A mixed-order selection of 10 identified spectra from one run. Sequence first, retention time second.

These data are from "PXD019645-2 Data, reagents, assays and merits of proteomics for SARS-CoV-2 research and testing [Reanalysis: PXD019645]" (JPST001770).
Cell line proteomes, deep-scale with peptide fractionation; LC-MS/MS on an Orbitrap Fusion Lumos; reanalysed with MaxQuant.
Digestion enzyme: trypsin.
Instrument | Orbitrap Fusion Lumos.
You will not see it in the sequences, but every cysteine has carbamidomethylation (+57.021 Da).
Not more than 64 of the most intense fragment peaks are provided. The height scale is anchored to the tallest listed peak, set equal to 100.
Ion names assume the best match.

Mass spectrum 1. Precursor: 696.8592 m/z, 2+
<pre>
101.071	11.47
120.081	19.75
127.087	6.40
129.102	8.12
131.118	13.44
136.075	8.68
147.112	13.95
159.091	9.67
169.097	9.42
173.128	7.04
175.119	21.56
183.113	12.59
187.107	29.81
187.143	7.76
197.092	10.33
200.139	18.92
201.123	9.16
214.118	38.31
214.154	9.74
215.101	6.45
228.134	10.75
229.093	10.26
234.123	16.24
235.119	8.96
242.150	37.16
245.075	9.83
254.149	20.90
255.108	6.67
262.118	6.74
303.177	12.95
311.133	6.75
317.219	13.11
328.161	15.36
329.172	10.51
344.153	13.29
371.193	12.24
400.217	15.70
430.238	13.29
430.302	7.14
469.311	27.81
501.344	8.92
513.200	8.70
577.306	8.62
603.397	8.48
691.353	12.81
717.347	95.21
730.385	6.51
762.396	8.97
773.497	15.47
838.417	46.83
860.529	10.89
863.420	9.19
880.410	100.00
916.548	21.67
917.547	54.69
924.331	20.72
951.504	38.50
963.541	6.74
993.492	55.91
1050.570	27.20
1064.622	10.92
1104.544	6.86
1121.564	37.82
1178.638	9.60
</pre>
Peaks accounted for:
880.410 → y6
717.347 → y5
993.492 → y7
175.119 → y1
254.149 → b3-18
400.217 → b4
303.177 → y2
101.071 → immonium Q
159.091 → immonium W
136.075 → immonium Y
Putative peptide: ASIQIYPWMQR
ID confidence: secure
tR = 12.8 min

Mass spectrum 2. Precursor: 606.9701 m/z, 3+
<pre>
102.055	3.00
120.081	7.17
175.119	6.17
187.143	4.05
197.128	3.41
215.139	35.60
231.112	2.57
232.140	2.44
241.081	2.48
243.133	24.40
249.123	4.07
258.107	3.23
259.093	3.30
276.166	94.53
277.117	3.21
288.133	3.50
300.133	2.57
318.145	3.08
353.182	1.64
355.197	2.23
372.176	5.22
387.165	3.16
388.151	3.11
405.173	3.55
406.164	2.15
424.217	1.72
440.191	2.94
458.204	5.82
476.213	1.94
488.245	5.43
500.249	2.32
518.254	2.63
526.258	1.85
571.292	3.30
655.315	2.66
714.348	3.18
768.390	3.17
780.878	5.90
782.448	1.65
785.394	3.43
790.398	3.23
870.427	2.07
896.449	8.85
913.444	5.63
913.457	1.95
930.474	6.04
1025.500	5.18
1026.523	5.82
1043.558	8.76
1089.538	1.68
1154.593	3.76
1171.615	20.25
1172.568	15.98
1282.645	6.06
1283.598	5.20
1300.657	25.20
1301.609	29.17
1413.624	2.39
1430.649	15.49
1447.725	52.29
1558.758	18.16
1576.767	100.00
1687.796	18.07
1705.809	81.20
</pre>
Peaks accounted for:
1576.767 → y13
276.166 → y2
1705.809 → y14
1447.725 → y12
215.139 → a2
1300.657 → y11
243.133 → b2
1171.615 → y10
1558.758 → y13-18
1687.796 → y14-18
1043.558 → y9
120.081 → immonium F
175.119 → y1
1282.645 → y11-18
930.474 → y8
1026.523 → y9-17
913.444 → y8-17
488.245 → y4
372.176 → b3
249.123 → EF-28 internal
1154.593 → y10-17
405.173 → FEQ internal
785.394 → y7-17
259.093 → EE internal
258.107 → EQ internal
277.117 → EF internal
714.348 → y6-17
387.165 → FEQ-18 internal
102.055 → immonium E
241.081 → EE-18 internal
526.258 → y13^3
Putative peptide: IEEFEQLQASRPDTR
ID confidence: secure
tR = 8.3 min

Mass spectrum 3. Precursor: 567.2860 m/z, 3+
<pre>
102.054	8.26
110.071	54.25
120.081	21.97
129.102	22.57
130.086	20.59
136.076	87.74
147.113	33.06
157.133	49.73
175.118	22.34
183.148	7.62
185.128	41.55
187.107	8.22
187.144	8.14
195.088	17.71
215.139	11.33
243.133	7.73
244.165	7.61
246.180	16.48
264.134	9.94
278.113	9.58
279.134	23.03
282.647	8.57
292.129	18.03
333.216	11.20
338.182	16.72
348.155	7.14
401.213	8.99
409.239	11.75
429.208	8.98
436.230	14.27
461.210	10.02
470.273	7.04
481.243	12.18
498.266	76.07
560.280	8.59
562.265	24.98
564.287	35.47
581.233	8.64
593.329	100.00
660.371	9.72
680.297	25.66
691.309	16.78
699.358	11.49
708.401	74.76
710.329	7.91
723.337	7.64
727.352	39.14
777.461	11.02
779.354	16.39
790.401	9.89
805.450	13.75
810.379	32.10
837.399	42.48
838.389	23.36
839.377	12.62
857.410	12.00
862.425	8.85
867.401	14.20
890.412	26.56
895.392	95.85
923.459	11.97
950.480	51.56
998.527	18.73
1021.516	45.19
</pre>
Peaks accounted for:
895.392 → b7
498.266 → y4
708.401 → y6
562.265 → b4
175.118 → y1
120.081 → immonium F
867.401 → a7
805.450 → y7
481.243 → y4-17
401.213 → y3
102.054 → immonium E
Putative peptide: FREEFEGPPLPPER
ID confidence: secure
Another precursor seems to contribute: IAIEDPYSVK [z=2] - y1 147.113, b2 185.128, y2 246.180, y5 593.329, y7 837.399, y8 950.480, y9 1021.516
tR = 9.8 min

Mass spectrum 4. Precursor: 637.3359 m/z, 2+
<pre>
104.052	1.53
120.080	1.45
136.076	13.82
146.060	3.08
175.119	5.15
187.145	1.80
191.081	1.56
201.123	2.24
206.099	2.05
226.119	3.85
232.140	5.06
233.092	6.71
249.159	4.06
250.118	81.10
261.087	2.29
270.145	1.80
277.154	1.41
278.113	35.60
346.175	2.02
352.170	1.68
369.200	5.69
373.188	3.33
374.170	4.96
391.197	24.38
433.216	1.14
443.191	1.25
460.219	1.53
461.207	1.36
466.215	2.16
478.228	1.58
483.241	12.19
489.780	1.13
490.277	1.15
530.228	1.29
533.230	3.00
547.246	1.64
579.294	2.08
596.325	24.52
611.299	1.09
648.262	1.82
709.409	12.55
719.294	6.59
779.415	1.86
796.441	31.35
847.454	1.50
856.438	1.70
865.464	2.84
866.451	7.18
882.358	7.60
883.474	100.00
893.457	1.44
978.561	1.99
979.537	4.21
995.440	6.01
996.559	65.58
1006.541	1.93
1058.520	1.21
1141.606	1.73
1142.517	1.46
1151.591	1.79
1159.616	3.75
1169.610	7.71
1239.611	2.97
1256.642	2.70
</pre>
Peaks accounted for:
883.474 → y8
250.118 → a2
996.559 → y9
278.113 → b2
796.441 → y7
596.325 → y5
391.197 → b3
136.076 → immonium Y
709.409 → y6
483.241 → y4
866.451 → y8-17
369.200 → y3
175.119 → y1
232.140 → y2
374.170 → b3-17
979.537 → y9-17
249.159 → YL-28 internal
1159.616 → y10
373.188 → b3-18
865.464 → y8-18
261.087 → b2-17
201.123 → LS internal
466.215 → y4-17
579.294 → y5-17
779.415 → y7-17
1141.606 → y10-18
352.170 → y3-17
547.246 → b5-18
478.228 → b4
460.219 → b4-18
277.154 → YL internal
461.207 → b4-17
490.277 → y9-18^2 isotope
489.780 → y9-18^2
Putative peptide: NYLSSILNHGR
ID confidence: secure
tR = 9.9 min

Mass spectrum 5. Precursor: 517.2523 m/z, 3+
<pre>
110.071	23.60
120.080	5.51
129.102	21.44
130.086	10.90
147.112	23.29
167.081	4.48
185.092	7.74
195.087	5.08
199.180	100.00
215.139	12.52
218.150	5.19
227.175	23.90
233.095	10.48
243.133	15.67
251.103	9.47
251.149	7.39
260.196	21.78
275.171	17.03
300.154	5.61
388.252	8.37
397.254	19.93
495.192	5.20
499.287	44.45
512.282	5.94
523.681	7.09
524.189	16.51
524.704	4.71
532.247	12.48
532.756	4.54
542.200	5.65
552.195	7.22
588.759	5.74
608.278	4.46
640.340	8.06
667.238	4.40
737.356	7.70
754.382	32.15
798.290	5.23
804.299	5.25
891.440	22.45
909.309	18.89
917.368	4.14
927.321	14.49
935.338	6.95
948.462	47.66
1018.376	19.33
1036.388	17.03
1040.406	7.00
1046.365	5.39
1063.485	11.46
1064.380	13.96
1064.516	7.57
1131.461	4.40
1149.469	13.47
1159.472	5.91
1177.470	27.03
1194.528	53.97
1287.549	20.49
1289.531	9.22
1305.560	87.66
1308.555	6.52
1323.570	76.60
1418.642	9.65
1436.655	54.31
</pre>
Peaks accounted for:
199.180 → a2
1305.560 → y11-18
1323.570 → y11
1436.655 → y12
1194.528 → y10
948.462 → y8
754.382 → y6
227.175 → b2
110.071 → immonium H
147.112 → y1
891.440 → y7
260.196 → y2
129.102 → y1-18
397.254 → y3
243.133 → LE internal
215.139 → LE-28 internal
532.247 → y9^2
1063.485 → y9
130.086 → y1-17
1418.642 → y12-18
640.340 → y5
737.356 → y6-17
251.149 → HL internal
512.282 → y4
588.759 → y10-18^2
495.192 → HNQD internal
195.087 → GH internal
Putative peptide: LLEMDGHNQDHLK
ID confidence: secure
tR = 6.0 min

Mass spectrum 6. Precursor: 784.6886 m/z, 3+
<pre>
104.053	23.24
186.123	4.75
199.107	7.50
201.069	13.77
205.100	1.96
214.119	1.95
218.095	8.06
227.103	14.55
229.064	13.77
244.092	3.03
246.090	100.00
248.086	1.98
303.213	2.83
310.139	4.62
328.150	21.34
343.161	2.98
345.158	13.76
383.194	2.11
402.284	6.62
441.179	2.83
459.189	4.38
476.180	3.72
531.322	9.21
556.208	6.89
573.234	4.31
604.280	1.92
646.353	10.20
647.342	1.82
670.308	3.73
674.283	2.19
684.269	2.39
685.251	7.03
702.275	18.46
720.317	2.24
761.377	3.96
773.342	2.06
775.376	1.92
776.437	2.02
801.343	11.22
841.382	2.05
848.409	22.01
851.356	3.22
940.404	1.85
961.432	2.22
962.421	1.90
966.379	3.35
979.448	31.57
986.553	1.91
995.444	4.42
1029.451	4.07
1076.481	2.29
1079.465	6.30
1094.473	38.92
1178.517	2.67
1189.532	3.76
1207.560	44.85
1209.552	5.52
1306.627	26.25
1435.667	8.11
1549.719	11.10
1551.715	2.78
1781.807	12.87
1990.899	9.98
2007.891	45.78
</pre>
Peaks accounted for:
246.090 → b2
2007.891 → y17
1207.560 → y10
1094.473 → y9
979.448 → y8
1306.627 → y11
104.053 → immonium M
848.409 → y7
328.150 → PET internal
702.275 → PETMNE internal
227.103 → PE internal
229.064 → b2-17
345.158 → b3
1781.807 → y15
1549.719 → y13
646.353 → y5
531.322 → y4
1435.667 → y12
218.095 → a2
199.107 → PE-28 internal
402.284 → y3
186.123 → NV-28 internal
310.139 → PET-18 internal
995.444 → y17-18^2
459.189 → PETM internal
573.234 → PETMN internal
761.377 → y6
476.180 → ETMN internal
244.092 → NE internal
343.161 → NEV internal
303.213 → y2
961.432 → y8-18
214.119 → NV internal
604.280 → y10^2
962.421 → y8-17
Putative peptide: MNVPETMNEVLDMSDDEVRK
ID confidence: secure
tR = 13.4 min

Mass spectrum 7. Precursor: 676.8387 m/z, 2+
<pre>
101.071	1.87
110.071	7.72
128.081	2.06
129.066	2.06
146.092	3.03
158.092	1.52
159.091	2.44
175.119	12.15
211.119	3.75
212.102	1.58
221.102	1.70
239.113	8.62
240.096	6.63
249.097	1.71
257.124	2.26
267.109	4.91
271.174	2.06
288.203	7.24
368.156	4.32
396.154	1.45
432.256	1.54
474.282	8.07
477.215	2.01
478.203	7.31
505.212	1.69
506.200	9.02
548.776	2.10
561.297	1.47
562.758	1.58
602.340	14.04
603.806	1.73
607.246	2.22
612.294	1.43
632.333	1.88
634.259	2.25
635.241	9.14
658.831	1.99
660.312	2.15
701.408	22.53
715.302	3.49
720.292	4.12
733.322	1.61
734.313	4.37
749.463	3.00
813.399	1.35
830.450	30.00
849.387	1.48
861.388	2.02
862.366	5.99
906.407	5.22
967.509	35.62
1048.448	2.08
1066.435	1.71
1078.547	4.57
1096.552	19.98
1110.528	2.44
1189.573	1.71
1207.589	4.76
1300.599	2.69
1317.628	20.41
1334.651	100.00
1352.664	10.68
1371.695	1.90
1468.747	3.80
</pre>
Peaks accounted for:
967.509 → y7
830.450 → y6
701.408 → y5
1096.552 → y8
602.340 → y4
175.119 → y1
1352.664 → precursor
635.241 → b5-17
506.200 → b4-17
239.113 → b2-18
474.282 → y3
110.071 → immonium H
288.203 → y2
240.096 → b2-17
862.366 → b7-17
267.109 → EH internal
1207.589 → y9-17
1078.547 → y8-18
734.313 → b6-17
368.156 → b3-18
159.091 → immonium W
257.124 → b2
634.259 → b5-18
548.776 → y8^2
1048.448 → b8-17
271.174 → y2-17
861.388 → b7-18
101.071 → a1
603.806 → y9-18^2
249.097 → EH-18 internal
505.212 → b4-18
733.322 → b6-18
158.092 → y1-17
396.154 → EHE internal
Putative peptide: QQEHEVQWLR
ID confidence: secure
tR = 6.9 min

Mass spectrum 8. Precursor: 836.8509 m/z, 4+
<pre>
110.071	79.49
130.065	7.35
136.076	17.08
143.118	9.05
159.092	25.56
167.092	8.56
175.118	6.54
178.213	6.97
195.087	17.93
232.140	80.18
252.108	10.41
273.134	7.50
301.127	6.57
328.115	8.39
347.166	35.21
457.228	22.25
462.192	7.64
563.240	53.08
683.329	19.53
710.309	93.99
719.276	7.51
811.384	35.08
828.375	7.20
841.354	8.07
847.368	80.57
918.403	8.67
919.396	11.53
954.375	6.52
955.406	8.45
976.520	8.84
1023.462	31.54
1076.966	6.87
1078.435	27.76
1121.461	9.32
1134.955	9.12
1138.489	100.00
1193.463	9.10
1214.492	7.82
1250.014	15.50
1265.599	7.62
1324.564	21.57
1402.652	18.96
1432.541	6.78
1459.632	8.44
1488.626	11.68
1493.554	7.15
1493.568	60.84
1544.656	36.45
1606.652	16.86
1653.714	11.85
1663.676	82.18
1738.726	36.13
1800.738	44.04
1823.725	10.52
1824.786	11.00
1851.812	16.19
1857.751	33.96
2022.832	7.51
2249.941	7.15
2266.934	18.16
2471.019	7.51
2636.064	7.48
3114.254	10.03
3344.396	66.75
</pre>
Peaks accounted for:
1138.489 → b9
710.309 → y6
1663.676 → y16
847.368 → y7
232.140 → y2
110.071 → immonium H
3344.396 → precursor
1493.568 → y14
563.240 → y5
1800.738 → y17
1544.656 → b12
1738.726 → b14
347.166 → y3
811.384 → b6
1857.751 → y18
1023.462 → b8
1078.435 → y9
159.092 → immonium W
457.228 → b3
1324.564 → b10
683.329 → b5
2266.934 → b20
195.087 → GH internal
136.076 → immonium Y
1606.652 → y15
1851.812 → b15
252.108 → GHG internal
1121.461 → b9-17
1193.463 → y10
918.403 → y8
167.092 → GH-28 internal
328.115 → PDD internal
841.354 → b13^2
462.192 → y4
273.134 → a2
2249.941 → b20-17
301.127 → b2
175.118 → y1
Putative peptide: NWRPEQPDDWYGHGLGGGEDCAHFTDDGR
ID confidence: secure
tR = 10.1 min

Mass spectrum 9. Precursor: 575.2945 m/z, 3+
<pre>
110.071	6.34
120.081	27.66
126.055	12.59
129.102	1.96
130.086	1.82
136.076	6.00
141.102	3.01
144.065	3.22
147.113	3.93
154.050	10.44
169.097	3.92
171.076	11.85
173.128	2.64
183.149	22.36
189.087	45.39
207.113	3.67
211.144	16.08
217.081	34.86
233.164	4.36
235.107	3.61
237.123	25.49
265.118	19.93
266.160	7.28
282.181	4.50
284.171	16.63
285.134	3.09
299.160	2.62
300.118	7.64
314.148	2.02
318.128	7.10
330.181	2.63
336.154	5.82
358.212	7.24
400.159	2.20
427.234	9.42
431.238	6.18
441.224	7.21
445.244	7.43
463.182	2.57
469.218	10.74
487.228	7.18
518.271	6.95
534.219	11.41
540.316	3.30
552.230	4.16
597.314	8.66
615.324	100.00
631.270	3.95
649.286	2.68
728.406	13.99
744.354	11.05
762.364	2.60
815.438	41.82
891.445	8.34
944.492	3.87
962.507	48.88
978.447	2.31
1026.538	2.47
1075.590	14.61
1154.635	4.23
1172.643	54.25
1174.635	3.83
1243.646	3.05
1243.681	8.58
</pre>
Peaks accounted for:
615.324 → y5
1172.643 → y10
962.507 → y8
189.087 → a2
815.438 → y7
217.081 → b2
120.081 → immonium F
237.123 → TY-28 internal
183.149 → PL-28 internal
265.118 → TY internal
284.171 → y2
211.144 → PL internal
1075.590 → y9
728.406 → y6
534.219 → b5-18
744.354 → b7-18
469.218 → PSFH internal
597.314 → y5-18
1243.681 → y11
300.118 → b3-18
445.244 → YAPL internal
266.160 → y2-18
358.212 → PLF internal
318.128 → b3
518.271 → y4
110.071 → immonium H
431.238 → y3
136.076 → immonium Y
336.154 → TYA internal
282.181 → APL internal
1154.635 → y10-18
552.230 → b5
631.270 → b6-18
147.113 → y1
169.097 → AP internal
944.492 → y8-18
207.113 → YA-28 internal
235.107 → YA internal
285.134 → FH internal
141.102 → AP-28 internal
649.286 → b6
299.160 → y5-18^2
762.364 → b7
463.182 → b4-18
978.447 → b9-18
129.102 → y1-18
130.086 → y1-17
Putative peptide: SETYAPLFSLPSFHK
ID confidence: secure
tR = 13.6 min

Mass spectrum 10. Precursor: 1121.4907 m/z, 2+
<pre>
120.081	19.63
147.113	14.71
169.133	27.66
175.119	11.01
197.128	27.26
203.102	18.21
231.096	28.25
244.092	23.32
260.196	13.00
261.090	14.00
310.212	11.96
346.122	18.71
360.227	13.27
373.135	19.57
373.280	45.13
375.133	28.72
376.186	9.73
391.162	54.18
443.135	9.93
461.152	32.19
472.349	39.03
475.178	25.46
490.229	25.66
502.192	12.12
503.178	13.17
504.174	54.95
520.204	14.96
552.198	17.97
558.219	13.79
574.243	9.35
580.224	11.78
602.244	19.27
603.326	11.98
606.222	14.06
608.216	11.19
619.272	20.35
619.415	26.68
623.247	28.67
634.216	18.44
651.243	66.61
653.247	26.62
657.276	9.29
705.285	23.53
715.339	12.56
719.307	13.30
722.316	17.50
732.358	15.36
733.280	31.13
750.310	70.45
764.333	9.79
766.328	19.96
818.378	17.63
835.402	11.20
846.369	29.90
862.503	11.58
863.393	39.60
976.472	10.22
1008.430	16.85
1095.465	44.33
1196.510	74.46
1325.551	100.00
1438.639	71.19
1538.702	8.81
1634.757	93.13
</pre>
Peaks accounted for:
1325.551 → y11
1634.757 → y14
1196.510 → y10
1438.639 → y12
1095.465 → y9
461.152 → b4
231.096 → b2
653.247 → y5
475.178 → DDFP internal
766.328 → y6
120.081 → immonium F
346.122 → b3
203.102 → a2
552.198 → y4
1008.430 → y8
310.212 → PVI internal
580.224 → a5
608.216 → b5
175.119 → y1
443.135 → b4-18
Putative peptide: TEDDFPVIETSNQLTCGCR
ID confidence: secure
tR = 12.3 min